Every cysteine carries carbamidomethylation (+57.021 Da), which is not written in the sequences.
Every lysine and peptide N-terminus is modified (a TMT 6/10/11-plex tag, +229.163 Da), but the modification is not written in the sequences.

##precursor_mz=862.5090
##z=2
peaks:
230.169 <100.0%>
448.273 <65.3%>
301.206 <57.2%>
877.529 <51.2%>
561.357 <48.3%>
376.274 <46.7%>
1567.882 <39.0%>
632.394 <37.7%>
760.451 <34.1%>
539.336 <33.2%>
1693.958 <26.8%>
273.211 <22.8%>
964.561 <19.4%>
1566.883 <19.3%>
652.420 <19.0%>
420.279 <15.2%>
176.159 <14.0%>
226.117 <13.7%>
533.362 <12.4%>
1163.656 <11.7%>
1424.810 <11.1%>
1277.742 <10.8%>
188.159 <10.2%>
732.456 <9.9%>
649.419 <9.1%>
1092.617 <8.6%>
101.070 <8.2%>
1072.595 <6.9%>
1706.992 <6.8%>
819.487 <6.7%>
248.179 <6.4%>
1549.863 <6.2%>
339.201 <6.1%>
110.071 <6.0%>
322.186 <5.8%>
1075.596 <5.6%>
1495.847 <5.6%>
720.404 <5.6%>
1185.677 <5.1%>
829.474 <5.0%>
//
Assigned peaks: 376.274 [y1]; 539.336 [y2]; 652.420 [y3]; 877.529 [y5]; 964.561 [y6]; 1092.617 [y7]; 1163.656 [y8]; 301.206 [b1]; 448.273 [b2]; 561.357 [b3]; 632.394 [b4]; 760.451 [b5]; 1072.595 [b8]; 1185.677 [b9]; 1075.596 [y7-NH3]; 829.474 [b6-H2O]; 273.211 [a1]; 420.279 [a2]; 533.362 [a3]; 732.456 [a5]; 226.117 [int. PQ]; 339.201 [int. PQL]; 101.070 [imm Q]; 230.169 [whole tag]
Peptide candidates: {"AFLAQSPQLYK": 0.99}
Mods: only the fixed ones
Elemental formula: C76[13C]8H132N16[15N]2O20
Calculated mass: 1723.0074 Da
Precursor mass error: -2.3 ppm
Share of listed intensity explained: 77%
Bonds covered: 9 of 10
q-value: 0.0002
Source protein: Aspartate--tRNA ligase, cytoplasmic (NEMVEDRAFT_v1g205625, A7S265)
Residues whose order the peaks leave open: P7-Q8

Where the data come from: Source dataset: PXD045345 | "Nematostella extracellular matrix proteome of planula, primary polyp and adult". The biological source of the sample is Nematostella vectensis. Sample details: material: decellularized mesoglea (extracellular matrix). Protease for the digest: trypsin. MS used: Q Exactive.